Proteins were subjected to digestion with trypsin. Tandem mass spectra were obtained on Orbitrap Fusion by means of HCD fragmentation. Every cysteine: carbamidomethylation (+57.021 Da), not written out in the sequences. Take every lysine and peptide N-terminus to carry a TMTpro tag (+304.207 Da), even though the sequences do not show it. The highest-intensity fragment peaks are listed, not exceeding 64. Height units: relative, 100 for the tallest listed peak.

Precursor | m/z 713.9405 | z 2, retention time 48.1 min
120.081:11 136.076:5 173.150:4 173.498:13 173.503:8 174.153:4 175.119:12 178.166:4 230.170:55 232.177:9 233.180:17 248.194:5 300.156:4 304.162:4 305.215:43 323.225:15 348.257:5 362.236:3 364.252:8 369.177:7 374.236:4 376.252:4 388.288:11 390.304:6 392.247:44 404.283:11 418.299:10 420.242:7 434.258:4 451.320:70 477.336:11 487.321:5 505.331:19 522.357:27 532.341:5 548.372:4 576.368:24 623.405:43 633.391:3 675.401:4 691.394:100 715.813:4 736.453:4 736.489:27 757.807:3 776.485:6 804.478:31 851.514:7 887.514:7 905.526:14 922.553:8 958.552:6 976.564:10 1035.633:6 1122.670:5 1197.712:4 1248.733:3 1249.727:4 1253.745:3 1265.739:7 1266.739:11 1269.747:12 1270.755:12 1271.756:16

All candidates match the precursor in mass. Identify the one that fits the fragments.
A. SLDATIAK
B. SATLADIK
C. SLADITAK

C
Ion matches (b and y): 10 for A, 4 for B and 14 for C.

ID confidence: very strong
Interpreted peaks: int(LAD) at 300.16; intact tag at 305.22; a1 at 364.25; b1 at 392.25; y1 at 451.32; a2 at 477.34; b2-18 at 487.32; b2 at 505.33; y2 at 522.36; a3 at 548.37; b3 at 576.37; y3 at 623.41; b4 at 691.39; y4 at 736.49; a5 at 776.49; b5 at 804.48; y5 at 851.51; b6-18 at 887.51; b6 at 905.53; y6 at 922.55; b7-18 at 958.55; b7 at 976.56; y7 at 1035.63